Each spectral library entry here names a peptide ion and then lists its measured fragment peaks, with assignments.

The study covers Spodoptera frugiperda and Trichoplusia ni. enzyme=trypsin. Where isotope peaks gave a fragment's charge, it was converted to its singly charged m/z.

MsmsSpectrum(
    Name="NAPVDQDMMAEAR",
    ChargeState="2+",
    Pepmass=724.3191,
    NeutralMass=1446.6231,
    peaks={
    121.172: 1,
    130.883: 1,
    141.066: 4,
    158.093: (16, "a2"),
    160.474: 2,
    169.134: (27, "internal PV-28"),
    171.380: 2,
    175.119: (4, "y1"),
    178.209: 3,
    185.129: 3,
    186.088: (4, "b2"),
    197.129: (11, "internal PV"),
    204.135: 2,
    236.753: 2,
    246.156: (11, "y2"),
    275.170: 2,
    283.140: (7, "b3"),
    299.062: 8,
    312.155: (12, "internal PVD"),
    358.862: 2,
    359.029: 2,
    415.038: 3,
    446.239: (10, "y4"),
    555.242: (2, "internal PVDQD"),
    566.193: 2,
    577.277: (8, "y5"),
    623.271: (3, "y11-17^2+"),
    708.319: (23, "y6"),
    823.338: (25, "y7"),
    934.380: (4, "y8-17"),
    951.403: (34, "y8"),
    1049.395: (3, "y9-17"),
    1066.430: (93, "y9"),
    1165.496: (30, "y10"),
    1262.549: (100, "y11")
}
)
Confidence: firm

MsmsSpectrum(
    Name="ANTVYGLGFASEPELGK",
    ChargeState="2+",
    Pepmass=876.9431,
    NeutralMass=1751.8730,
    peaks={
    126.953: 7,
    151.265: 7,
    152.369: 6,
    169.844: 6,
    170.147: 6,
    173.129: 6,
    178.236: 17,
    186.087: (14, "b2"),
    269.125: (58, "b3-18"),
    287.134: (52, "b3"),
    297.157: 10,
    317.219: (11, "y3"),
    368.193: (28, "b4-18"),
    543.316: (100, "y5"),
    553.388: 8,
    634.327: 9,
    759.385: (17, "y7"),
    830.422: (15, "y8"),
    1034.522: (60, "y10"),
    1204.620: (76, "y12"),
    1367.699: (74, "y13"),
    1477.727: 21
}
)
Confidence: firm

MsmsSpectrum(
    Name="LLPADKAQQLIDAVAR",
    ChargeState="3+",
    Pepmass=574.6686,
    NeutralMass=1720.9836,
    peaks={
    138.225: 3,
    175.119: (3, "y1"),
    178.212: 15,
    178.295: 3,
    182.052: 3,
    199.181: (30, "a2"),
    207.701: 3,
    223.222: 3,
    225.197: 12,
    227.176: (4, "b2"),
    276.767: 3,
    284.126: (4, "internal PAD"),
    313.157: 4,
    348.192: 6,
    416.261: (6, "y4"),
    483.264: 4,
    531.290: (26, "y5"),
    644.374: (18, "y6"),
    645.403: 22,
    691.885: 5,
    699.888: (13, "y13^2+"),
    739.393: 3,
    885.520: (6, "y8"),
    895.432: 20,
    1013.577: (14, "y9"),
    1084.609: (18, "y10"),
    1226.420: 3,
    1495.830: (100, "y14")
}
)
Confidence: firm